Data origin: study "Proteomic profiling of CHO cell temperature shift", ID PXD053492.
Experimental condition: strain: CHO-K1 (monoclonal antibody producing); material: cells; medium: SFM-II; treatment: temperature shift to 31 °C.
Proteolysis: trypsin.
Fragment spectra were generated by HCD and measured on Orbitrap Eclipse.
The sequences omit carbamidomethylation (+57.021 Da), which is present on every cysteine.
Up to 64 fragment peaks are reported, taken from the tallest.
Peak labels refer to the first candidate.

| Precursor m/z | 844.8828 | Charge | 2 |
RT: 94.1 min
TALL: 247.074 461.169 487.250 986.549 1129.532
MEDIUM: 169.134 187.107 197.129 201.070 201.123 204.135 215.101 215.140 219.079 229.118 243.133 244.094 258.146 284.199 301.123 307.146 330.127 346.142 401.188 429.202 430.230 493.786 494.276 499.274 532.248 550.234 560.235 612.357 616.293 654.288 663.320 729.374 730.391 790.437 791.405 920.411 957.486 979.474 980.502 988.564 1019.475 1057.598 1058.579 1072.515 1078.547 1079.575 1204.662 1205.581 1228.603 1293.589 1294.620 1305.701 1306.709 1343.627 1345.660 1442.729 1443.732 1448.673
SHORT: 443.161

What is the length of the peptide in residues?
The peptide is 16 residues long.

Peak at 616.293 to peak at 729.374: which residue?
The difference is 113.081, which corresponds to leucine or isoleucine (L/I), residue mass 113.084.

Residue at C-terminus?
The residue is lysine (K).

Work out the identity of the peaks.
204.135 is y2, 430.230 is y4, 487.250 is y5, 616.293 is y6, 729.374 is y7, 957.486 is y9, 1072.515 is y10, 1129.532 is y11, 1228.603 is y12, 1343.627 is y13, 247.074 is b2, 346.142 is b3, 461.169 is b4, 560.235 is b5, 187.107 is y2-NH3, 663.320 is y13-H2O 2+, 443.161 is b4-H2O, 219.079 is a2, 201.123 is internal DI-CO, 215.101 is internal DV, 215.140 is internal IE-CO, 229.118 is internal DI, 243.133 is internal IE, 330.127 is internal DVD

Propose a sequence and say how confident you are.
MDVDVGDIDIEGPEGK (confident)

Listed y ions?
y2, y4, y5, y6, y7, y9, y10, y11, y12 and y13.

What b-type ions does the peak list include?
b2, b3, b4 and b5.

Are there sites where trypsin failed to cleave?
No missed cleavages.